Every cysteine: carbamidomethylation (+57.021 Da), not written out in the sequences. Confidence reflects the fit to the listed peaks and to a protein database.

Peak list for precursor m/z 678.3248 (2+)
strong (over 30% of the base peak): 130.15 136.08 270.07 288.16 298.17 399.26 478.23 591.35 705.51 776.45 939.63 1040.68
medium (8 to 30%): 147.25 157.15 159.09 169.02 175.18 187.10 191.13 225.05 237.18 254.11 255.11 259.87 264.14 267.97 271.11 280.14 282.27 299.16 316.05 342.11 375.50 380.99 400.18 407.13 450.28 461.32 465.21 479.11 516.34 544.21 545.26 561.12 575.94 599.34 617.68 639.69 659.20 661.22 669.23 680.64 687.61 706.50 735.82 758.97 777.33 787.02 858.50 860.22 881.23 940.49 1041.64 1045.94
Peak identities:
y(1) 175.18
y(3) 407.13
y(4) 478.23
y(5) 591.35
y(6) 705.51
y(7) 776.45
y(8) 939.63
y(9) 1040.68
b(2) 316.05
y(1)-H2O 157.15
b(2)-H2O 298.17
b(3)-H2O 399.26
a(2) 288.16
y(4)-NH3 or y(8)-H2O++ 461.32
precursor-H2O++ 669.23
immonium Y 136.08
immonium W 159.09
b(3)-H2O iso1 400.18
y(4) iso1 479.11
y(6) iso1 706.50
y(7) iso1 777.33
y(8) iso1 940.49
y(9) iso1 1041.64
Best hit: EWTYANIATMR
How sure: confident
Modifications: none; Precursor error: +0.8 ppm; Cleavages seen: 8 of 10; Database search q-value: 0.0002; Protein match: Leucine--tRNA ligase (leuS, A0A2N9AUK5); Residues: 113-123; Taxon: Methylorubrum extorquens; Observed mass: 1354.635 Da

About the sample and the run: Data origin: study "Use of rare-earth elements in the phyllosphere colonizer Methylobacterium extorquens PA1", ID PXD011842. Species sampled: Methylorubrum extorquens PA1. Sample details: strain: PA1; material: bacterial cells. The protease here was trypsin. Instrument: Orbitrap Fusion, HCD. Low-resolution MS/MS; allow 0.5 m/z on fragment masses.